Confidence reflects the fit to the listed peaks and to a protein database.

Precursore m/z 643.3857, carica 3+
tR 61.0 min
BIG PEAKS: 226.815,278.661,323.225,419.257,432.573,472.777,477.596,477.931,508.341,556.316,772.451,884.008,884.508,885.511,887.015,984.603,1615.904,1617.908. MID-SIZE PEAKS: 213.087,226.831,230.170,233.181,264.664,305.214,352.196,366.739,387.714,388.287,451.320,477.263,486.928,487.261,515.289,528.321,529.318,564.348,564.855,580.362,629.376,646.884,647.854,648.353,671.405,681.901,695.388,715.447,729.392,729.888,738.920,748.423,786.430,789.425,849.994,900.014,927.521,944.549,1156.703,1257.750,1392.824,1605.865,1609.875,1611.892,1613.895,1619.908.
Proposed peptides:
1. [TMTpro]-TGIRPDLVTYGK[TMTpro] - confident, 99%
Modifications: a TMTpro tag on the N-terminus and a TMTpro tag on K12
Chemical formula: C75[13C]14H148N18[15N]4O24
Calculated monoisotopic mass: 1927.1388 Da
Matched intensity: 24%
Cleavages seen: 7 of 11
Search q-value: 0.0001
Taxon: Bdellovibrio bacteriovorus
Measured neutral mass: 1927.135 Da
Ion assignments: 472.777 = b6(2+); 508.341 = y2; 772.451 = y4; 984.603 = y6; 305.214 = whole tag; 529.318 = b7(2+); 451.320 = y1; 944.549 = b6; 671.405 = y3; 927.521 = b6-17; 715.447 = b4-17; 366.739 = b4(2+); 629.376 = b9(2+); 1156.703 = b8; 1257.750 = b9

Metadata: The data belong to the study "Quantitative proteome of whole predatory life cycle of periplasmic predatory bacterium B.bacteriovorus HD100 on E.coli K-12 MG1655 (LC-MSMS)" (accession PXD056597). The material is from Bdellovibrio bacteriovorus HD100. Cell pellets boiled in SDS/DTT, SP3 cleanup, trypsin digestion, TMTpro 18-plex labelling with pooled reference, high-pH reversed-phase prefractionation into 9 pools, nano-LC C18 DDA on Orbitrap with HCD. The sample: strain: HD100 and K-12 MG1655; material: cell pellet; genotype: wild type; medium: Ca/HEPES buffer. Enzymatic digestion was performed using trypsin. Which instrument? Orbitrap Fusion Lumos.